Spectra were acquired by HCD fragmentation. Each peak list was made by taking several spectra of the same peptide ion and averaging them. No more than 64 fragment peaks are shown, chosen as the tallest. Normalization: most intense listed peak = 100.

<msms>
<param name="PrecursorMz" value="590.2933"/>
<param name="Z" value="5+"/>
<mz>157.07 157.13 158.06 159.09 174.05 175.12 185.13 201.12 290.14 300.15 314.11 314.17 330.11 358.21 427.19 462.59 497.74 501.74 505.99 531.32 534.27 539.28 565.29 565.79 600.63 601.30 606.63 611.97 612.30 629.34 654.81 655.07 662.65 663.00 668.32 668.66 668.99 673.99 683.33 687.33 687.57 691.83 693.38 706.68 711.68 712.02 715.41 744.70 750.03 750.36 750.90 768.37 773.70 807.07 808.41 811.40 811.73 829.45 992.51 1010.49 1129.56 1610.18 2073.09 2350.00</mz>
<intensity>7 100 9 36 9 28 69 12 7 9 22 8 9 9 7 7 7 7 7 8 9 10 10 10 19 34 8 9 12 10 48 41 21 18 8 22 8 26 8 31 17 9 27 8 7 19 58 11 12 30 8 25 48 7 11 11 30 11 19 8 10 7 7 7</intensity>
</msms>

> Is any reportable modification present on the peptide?
Yep: oxidation on W4, oxidation on K13 and oxidation on K14.

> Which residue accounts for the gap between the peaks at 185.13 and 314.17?
For a gap of 129.04, the match is glutamate (E), with residue mass 129.04.

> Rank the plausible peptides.
  ALEW[+15.9949]LADIWWDDK[+15.9949]K[+15.9949]HYNPSLKDR | 90%

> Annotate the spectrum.
157.13: a2+
159.09: immonium W
175.12: y1+
185.13: b2+
201.12: SL internal
290.14: y2+
300.15: LAD internal
314.17: b3+
358.21: y6++
531.32: y4+
565.29: y9++
565.79: y9++ iso1
611.97: y14+++
612.30: y14+++ iso1
673.99: y15+++
711.68: y16+++
715.41: y6+
750.03: y17+++
750.36: y17+++ iso1
773.70: y18+++
811.40: y19+++
811.73: y19+++ iso1
829.45: y7+
992.51: y8+
1129.56: y9+

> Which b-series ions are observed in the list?
b2 and b3.

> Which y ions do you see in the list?
y1, y2, y4, y6, y7, y8, y9, y14, y15, y16, y17, y18 and y19.

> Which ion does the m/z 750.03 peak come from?
The identity of the m/z 750.03 peak is y17+++: the last 17 residues (DIWWDDKKHYNPSLKDR), charge 3+.